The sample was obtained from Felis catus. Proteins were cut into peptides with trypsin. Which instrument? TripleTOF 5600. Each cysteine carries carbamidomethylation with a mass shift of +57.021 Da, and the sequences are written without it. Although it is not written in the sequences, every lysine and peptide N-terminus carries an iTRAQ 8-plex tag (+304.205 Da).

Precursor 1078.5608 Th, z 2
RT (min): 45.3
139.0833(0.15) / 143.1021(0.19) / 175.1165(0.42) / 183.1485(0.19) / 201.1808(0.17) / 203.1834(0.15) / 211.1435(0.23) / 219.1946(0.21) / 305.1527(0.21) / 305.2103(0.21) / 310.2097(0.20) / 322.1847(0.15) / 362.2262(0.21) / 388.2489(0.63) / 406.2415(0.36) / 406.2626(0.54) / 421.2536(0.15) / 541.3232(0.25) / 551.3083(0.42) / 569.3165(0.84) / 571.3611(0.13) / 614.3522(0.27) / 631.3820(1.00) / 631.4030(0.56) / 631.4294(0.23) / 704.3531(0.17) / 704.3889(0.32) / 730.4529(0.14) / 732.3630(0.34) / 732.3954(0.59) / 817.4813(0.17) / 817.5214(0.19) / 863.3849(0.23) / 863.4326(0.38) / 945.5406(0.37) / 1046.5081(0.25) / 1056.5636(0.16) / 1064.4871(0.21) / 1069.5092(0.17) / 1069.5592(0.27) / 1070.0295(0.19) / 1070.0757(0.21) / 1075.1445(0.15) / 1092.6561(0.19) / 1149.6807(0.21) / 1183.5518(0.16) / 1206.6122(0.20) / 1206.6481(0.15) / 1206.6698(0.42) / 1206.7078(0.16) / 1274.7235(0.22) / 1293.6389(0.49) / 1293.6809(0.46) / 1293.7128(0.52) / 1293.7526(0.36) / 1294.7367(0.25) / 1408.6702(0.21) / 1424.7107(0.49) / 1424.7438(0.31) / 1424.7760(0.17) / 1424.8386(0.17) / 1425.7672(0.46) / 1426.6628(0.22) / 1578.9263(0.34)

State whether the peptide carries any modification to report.
No modifications to list.

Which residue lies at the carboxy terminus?
The residue is arginine (R).

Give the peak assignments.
{"b2+": 569.32, "b3+": 732.40, "y5+": 631.40, "b1+": 406.26, "y12+": 1293.68, "y11+": 1206.67, "y1+": 175.12, "b2-H2O+": 551.31, "b4+": 863.43, "y8+": 945.54, "a3+": 704.39, "y13+": 1424.74, "y5-NH3+": 614.35, "prec-H2O++": 1069.56, "a2+": 541.32, "b7-H2O+": 1046.51, "internal PI": 211.14, "b10+": 1426.66, "b7+": 1064.49, "b10-H2O+": 1408.67, "y2-NH3+": 305.15, "intact tag": 305.21, "internal VPI": 310.21, "internal PI-CO": 183.15, "prec-NH3++": 1070.03, "y13-NH3++": 704.35, "y7+": 817.48, "y3+": 421.25, "y2+": 322.18, "y6+": 730.45}

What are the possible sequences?
TYYMSGGFQSVPIVFR
Confidence: 99%

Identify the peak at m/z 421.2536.
m/z: 421.2536 | Ion: y3+ | Description: the last 3 residues (VFR), charge 1+

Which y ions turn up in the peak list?
y1, y2, y3, y5, y6, y7, y8, y11, y12 and y13.

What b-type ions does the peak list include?
b1, b2, b3, b4, b7 and b10.